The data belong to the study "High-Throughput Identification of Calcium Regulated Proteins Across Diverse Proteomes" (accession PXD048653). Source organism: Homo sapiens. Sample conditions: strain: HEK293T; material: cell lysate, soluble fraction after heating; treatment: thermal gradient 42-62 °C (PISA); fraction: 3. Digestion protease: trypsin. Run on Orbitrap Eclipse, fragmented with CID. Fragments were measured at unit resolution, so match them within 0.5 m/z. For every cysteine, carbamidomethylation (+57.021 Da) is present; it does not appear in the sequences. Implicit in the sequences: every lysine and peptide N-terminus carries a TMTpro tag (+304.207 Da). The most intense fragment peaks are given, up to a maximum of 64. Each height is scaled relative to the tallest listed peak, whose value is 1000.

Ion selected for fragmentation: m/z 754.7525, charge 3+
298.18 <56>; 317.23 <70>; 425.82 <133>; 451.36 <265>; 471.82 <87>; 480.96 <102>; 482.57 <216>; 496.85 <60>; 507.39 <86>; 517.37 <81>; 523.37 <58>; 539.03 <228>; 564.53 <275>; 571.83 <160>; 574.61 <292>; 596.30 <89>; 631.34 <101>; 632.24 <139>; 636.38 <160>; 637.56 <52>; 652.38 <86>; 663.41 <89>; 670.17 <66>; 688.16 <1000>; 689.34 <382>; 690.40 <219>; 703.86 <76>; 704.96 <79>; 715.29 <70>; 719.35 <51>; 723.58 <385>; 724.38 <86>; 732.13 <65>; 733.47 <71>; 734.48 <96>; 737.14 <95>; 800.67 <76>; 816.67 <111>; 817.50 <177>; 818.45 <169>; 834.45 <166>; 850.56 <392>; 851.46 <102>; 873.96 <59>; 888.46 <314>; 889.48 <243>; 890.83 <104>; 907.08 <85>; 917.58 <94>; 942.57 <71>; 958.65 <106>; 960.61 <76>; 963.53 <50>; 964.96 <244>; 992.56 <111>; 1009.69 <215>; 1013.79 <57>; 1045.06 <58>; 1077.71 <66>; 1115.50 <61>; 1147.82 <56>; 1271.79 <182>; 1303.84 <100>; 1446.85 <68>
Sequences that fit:
* EM(+15.99)AVVLLANLAQGDSLAAR, probability 0.99
Mods: oxidation on M2 | Calculated mass: 2261.2374 Da | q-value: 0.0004 | Protein: AT-rich interactive domain-containing protein 1A (ARID1A, O14497) | Residues: 2165-2183 | Taxon: Homo sapiens | Precursor neutral mass: 2261.236 Da | Stretches of unproven order: E1-A3, Q12-G13, S15-L16, A17-R19
Peak assignments: 317.23 is y3, 517.37 is y5, 632.24 is y6, 817.50 is y8, 888.46 is y9, 1115.50 is y11, 652.38 is b3, 850.56 is b5, 425.82 is b5^2, 963.53 is b6, 539.03 is b7^2, 1147.82 is b8, 631.34 is b9^2, 688.16 is b10^2, 723.58 is b11^2, 733.47 is b4-18, 851.46 is b5 M+1